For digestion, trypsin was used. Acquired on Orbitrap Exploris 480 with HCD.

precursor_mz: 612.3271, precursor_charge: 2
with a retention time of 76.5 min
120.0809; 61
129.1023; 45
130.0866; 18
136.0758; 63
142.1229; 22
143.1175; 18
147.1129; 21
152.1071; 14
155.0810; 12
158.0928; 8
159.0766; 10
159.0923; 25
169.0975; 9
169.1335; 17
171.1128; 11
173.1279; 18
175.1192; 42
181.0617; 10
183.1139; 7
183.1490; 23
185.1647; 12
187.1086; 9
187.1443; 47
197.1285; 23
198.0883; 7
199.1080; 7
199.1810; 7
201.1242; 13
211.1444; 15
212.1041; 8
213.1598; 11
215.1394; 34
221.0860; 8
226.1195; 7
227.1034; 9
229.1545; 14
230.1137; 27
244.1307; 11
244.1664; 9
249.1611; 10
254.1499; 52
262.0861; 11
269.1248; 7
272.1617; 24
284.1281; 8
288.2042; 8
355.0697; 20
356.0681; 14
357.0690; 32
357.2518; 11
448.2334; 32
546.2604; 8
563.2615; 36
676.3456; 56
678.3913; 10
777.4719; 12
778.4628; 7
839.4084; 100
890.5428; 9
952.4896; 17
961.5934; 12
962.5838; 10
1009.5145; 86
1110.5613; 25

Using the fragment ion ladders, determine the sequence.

For the precursor at m/z 612.3271 in charge state 2+, the neutral mass is 1222.640 Da.

y ions: C-terminus first, starting mass water plus a proton (19.018):
y1 175.1192: +156.1014 = R
y2 288.2042: +113.0850 = L/I
y3 448.2334: +160.0292 = C(+57.02)
y4 563.2615: +115.0281 = D
y5 676.3456: +113.0841 = L/I
y6 839.4084: +163.0628 = Y
y7 952.4896: +113.0812 = L/I
y8 1009.5145: +57.0249 = G
y9 1110.5613: +101.0468 = T
Between the last y ion and the whole peptide (MH+): 113.09 = L/I

From a start of one proton (1.007), the b ions read from the N-terminal end:
b2 215.1394: +214.1321 = a mass that would fit L/I + T
b3 272.1617: +57.0223 = G

Calculated mass 1222.638 Da; matched peptide LTGLYLDC(+57.02)LR. The mass differences alone cannot distinguish L from I.

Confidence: almost certain, 99%
Fragment ions: [(175.1192, "y1"), (288.2042, "y2"), (448.2334, "y3"), (563.2615, "y4"), (676.3456, "y5"), (839.4084, "y6"), (952.4896, "y7"), (1009.5145, "y8"), (1110.5613, "y9"), (215.1394, "b2"), (272.1617, "b3"), (158.0928, "y1-NH3"), (197.1285, "b2-H2O"), (254.1499, "b3-H2O"), (187.1443, "a2"), (244.1664, "a3"), (143.1175, "int. GL-CO"), (159.0766, "int. TG"), (171.1128, "int. GL"), (136.0758, "immonium Y")]